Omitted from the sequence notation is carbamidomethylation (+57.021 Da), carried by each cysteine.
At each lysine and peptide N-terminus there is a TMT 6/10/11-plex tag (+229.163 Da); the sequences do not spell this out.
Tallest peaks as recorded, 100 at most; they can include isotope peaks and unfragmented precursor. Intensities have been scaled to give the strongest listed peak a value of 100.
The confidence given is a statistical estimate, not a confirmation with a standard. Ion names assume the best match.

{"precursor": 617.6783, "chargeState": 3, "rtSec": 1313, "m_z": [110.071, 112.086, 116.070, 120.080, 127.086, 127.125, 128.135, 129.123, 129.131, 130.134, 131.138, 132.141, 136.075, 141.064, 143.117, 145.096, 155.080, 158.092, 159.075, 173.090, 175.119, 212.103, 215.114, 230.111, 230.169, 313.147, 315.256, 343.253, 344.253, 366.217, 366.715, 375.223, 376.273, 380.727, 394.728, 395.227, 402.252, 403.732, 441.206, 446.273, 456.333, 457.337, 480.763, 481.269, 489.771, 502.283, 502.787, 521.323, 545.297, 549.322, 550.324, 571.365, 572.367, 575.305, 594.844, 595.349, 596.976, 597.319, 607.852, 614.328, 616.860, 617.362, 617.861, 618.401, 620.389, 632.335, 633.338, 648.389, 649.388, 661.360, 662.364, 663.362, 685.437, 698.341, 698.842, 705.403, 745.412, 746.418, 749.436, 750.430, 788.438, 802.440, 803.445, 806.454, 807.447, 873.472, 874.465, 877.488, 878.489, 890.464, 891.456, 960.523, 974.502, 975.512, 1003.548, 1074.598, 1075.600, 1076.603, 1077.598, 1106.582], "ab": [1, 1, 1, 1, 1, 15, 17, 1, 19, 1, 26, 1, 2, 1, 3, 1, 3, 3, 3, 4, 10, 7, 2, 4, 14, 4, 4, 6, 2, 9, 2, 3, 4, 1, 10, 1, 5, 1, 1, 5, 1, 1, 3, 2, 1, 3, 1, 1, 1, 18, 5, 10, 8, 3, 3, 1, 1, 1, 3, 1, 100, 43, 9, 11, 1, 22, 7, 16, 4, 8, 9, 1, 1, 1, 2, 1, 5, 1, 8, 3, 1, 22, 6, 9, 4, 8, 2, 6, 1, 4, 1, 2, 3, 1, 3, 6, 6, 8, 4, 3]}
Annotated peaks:
imm. R-NH3	112.09
imm. F	120.08
reporter	127.13
reporter	128.14
reporter	129.13
reporter	130.13
reporter	131.14
reporter isotope	132.14
internal TG-H2O	141.06
internal AT-CO	145.10
internal AT-H2O	155.08
y1-NH3	158.09
internal TG	159.08
internal AT	173.09
y1	175.12
internal TGA-H2O	212.10
internal TGA	230.11
intact tag	230.17
b2	402.25
y4	446.27
a3	521.32
b3	549.32
b3 isotope	550.32
y5	575.31
y6-H2O	614.33
a4	620.39
y6	632.34
y6 isotope	633.34
b4	648.39
b4 isotope	649.39
y7	745.41
y7 isotope	746.42
b5	749.44
b6-H2O	788.44
y8	802.44
y8 isotope	803.45
b6	806.45
y9	873.47
b7	877.49
b7 isotope	878.49
b8-H2O	960.52
b10	1106.58
Sequence: TAFVTGATAGIGEATVR
ID confidence: confident, 99%
Also possible: none
Modified residues: only the fixed ones
Chemical formula: C78[13C]4H136N21[15N]O26
Theoretical neutral mass: 1850.0101 Da
Error: +1.6 ppm
Matched intensity: 47%
Bond coverage: 13 of 16
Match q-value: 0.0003
Neutral mass: 1850.013 Da
Residues the ladder does not order: T1-A2, A14-V16

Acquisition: Origin (species): Qipengyuania flava. The study asks how the cold-seep bacterium Erythrobacter flavus 21-3, which lacks the Sox complex, oxidises thiosulfate and makes zero-valent sulfur. TMT proteomics compared cells grown in 2216E medium with or without 40 mM thiosulfate, harvested at 18 h and 36 h, in three biological replicates. Candidate genes were then tested with knockout mutants. Experimental condition: strain: 21-3; genome: CP032228; material: cells; genotype: wild type; medium: 2216E marine broth in artificial seawater. The proteins underwent trypsin digestion. The mass spectrometer used was Q Exactive Plus, with HCD as the fragmentation method.